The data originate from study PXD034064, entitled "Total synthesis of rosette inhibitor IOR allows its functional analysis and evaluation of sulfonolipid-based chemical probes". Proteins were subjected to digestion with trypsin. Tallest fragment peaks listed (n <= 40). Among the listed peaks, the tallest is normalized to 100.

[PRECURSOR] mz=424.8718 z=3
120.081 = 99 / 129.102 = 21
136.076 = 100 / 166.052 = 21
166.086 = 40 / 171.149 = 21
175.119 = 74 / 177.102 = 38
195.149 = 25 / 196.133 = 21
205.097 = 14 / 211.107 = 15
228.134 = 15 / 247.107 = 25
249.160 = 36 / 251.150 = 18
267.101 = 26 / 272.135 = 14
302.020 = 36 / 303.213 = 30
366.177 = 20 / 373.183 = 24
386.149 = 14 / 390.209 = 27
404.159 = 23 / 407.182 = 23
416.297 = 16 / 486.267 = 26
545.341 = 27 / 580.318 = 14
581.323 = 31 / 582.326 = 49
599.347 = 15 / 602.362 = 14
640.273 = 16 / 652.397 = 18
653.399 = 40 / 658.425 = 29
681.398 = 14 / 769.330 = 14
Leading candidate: VQYLDHIHTM(ox)
P(correct): 0.99
Mass error: -2.6 ppm | Share of listed intensity explained: 26% | Bonds covered: 5 of 9 | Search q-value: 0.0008 | Protein: Uncharacterized protein (PTSG_04853, F2U9W3) | Position in protein: 822-831 | Species: Salpingoeca rosetta | Observed mass: 1271.594 Da
Peak labels:
- imm Y, 136.08
- y1, 166.05
- b2-NH3, 211.11
- b2, 228.13
- y2, 267.10
- int LDH, 366.18
- b3-H2O, 373.18
- y3-H2O, 386.15
- y3, 404.16
- b4-H2O, 486.27
- y6, 769.33